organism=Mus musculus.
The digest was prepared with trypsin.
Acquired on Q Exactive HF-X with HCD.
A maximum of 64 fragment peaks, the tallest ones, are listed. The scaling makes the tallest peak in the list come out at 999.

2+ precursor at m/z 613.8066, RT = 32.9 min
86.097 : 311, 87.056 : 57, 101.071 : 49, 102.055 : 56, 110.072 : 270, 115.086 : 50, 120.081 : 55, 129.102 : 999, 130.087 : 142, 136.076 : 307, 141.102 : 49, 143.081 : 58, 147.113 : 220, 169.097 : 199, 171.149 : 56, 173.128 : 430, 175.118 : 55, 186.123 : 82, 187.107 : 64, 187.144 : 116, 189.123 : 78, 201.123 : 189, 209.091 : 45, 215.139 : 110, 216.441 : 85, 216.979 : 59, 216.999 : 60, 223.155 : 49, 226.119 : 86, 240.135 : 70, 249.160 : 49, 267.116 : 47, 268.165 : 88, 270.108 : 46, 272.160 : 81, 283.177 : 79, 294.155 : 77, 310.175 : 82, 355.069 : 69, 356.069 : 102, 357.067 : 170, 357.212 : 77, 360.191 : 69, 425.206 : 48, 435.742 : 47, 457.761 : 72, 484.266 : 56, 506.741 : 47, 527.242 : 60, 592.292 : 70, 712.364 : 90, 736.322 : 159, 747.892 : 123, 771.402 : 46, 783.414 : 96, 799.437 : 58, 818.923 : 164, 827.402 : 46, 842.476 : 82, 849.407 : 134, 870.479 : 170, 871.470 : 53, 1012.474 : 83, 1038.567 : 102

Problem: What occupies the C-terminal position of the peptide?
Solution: K, that is, lysine.

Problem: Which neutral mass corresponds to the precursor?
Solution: Using (m/z − 1.00728) × 2, the mass is 1225.599 Da.

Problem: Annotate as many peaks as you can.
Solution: 86.097 imm L/I; 110.072 imm H; 129.102 y1-18; 130.087 y1-17; 136.076 imm Y; 147.113 y1; 187.144 a2; 215.139 b2; 310.175 y2; 360.191 b3-18; 425.206 y3; 506.741 y8^2; 736.322 y6; 849.407 y7; 1012.474 y8

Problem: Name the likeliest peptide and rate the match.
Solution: LTYLSSHDYK (confidence 0.99)

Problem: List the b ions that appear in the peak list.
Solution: b2.

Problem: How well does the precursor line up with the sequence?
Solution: Since the calculated m/z is 613.8062, the error works out to +0.6 ppm.

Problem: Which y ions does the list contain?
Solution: y1, y2, y3, y6, y7 and y8.

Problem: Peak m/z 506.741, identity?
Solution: m/z 506.741 is due to y8^2, that is, the last 8 residues (YLSSHDYK), charge 2+.